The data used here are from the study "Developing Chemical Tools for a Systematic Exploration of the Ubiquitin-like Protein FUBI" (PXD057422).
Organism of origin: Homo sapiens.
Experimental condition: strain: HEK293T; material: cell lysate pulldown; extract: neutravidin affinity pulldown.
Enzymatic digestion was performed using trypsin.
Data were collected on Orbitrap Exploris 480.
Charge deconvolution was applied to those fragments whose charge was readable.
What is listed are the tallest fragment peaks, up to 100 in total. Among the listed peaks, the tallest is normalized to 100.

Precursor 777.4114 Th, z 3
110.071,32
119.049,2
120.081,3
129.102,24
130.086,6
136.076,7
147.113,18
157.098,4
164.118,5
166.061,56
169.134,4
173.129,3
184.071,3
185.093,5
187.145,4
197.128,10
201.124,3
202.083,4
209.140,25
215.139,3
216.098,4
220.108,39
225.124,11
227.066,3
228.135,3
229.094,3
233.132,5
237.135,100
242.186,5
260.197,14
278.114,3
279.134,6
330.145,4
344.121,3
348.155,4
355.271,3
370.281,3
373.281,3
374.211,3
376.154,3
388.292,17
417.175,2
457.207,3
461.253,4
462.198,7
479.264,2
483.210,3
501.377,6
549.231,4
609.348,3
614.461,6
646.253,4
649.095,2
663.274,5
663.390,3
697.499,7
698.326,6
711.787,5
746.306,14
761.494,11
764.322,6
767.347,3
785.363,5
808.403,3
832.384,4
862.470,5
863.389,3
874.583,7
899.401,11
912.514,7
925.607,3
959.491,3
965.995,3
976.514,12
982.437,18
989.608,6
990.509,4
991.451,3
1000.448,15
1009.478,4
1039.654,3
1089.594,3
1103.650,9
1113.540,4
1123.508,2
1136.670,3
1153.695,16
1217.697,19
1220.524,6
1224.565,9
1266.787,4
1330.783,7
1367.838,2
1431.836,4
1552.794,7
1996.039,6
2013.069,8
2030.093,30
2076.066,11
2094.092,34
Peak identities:
| m/z | ion |
|---|---|
| 147.11 | y1 |
| 260.20 | y2 |
| 388.29 | y3 |
| 501.38 | y4 |
| 614.46 | y5 |
| 761.49 | y6 |
| 874.58 | y7 |
| 989.61 | y8 |
| 1103.65 | y9 |
| 1217.70 | y10 |
| 609.35 | y10++ |
| 1330.78 | y11 |
| 1431.84 | y12 |
| 2094.09 | y18 |
| 237.14 | b2 |
| 698.33 | b6 |
| 785.36 | b7 |
| 899.40 | b8 |
| 1000.45 | b9 |
| 1113.54 | b10 |
| 129.10 | y1-H2O |
| 130.09 | y1-NH3 |
| 242.19 | y2-H2O |
| 370.28 | y3-H2O |
| 697.50 | y6-CH4SO |
| 925.61 | y8-CH4SO |
| 1039.65 | y9-CH4SO |
| 1153.70 | y10-CH4SO |
| 1266.79 | y11-CH4SO |
| 990.51 | y17-NH3++ |
| 2030.09 | y18-CH4SO |
| 2076.07 | y18-H2O |
| 767.35 | b7-H2O |
| 982.44 | b9-H2O |
| 209.14 | a2 |
| 157.10 | int PS-CO |
| 184.07 | int NS-H2O |
| 185.09 | int PS |
| 187.15 | int TL-CO |
| 197.13 | int TL-H2O |
| 202.08 | int NS |
| 215.14 | int TL |
| 216.10 | int NT |
| 228.14 | int LN |
| 229.09 | int NN |
| 278.11 | int YN |
| 330.15 | int PSY-H2O |
| 344.12 | int NND |
| 348.16 | int PSY |
| 355.27 | int LIK |
| 374.21 | int IM(ox)L |
| 376.15 | int DIM(ox) |
| 417.18 | int NSNT |
| 457.21 | int LNND |
| 462.20 | int PSYN |
| 549.23 | int PSYNS |
| 663.27 | int PSYNSN |
| 110.07 | imm H |
| 136.08 | imm Y |
Peptide candidates:
1) VHPSYNSNTLNNDIM(ox)LIKLK [near certain, 99%]
PTMs: oxidation on M15
Calculated monoisotopic mass: 2329.2100 Da
Precursor error: +1.0 ppm
Cleavages seen: 15 of 19
Protein: Serine protease 1 (PRSS1, P00760)
Residues: 95-114
Measured neutral mass: 2329.212 Da
Cleavage: one end was not made by the enzyme
Residues the ladder does not order: V1-H2, P3-N6